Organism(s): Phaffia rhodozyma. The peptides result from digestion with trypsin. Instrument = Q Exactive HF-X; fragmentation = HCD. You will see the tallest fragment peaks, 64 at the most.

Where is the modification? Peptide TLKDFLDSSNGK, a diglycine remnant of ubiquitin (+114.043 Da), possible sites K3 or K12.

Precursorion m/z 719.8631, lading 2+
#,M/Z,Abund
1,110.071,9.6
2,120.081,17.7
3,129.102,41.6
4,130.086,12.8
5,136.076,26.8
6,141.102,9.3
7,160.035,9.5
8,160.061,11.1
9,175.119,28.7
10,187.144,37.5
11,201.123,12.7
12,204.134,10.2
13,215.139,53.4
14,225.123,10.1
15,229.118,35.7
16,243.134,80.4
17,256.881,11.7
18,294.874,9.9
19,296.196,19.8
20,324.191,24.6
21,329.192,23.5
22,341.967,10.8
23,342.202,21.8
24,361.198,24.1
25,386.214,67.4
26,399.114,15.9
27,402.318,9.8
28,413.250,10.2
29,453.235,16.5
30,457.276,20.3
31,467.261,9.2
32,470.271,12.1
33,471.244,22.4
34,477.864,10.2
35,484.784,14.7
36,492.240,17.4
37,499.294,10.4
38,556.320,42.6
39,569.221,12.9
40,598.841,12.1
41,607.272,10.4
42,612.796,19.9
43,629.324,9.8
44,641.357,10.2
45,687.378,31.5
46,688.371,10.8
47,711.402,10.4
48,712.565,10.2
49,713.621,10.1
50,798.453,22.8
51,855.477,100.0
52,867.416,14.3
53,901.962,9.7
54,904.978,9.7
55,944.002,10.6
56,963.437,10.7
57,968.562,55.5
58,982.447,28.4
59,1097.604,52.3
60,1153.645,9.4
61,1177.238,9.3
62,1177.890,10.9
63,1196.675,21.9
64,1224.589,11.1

With the modification on K3 there is a fit to b3 at 457.276, y5 at 492.240 and y9 at 982.447; with it on K12 there is not. The modified residue is K3: TLK[GG]DFLDSSNGK.

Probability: 99%
Peaks accounted for:
120.081: imm(F)
129.102: y1-H2O
130.086: y1-NH3
187.144: a2
204.134: y2
215.139: b2
457.276: b3
492.240: y5
607.272: y6
612.796: y10(2+)
867.416: y8
982.447: y9
1224.589: y10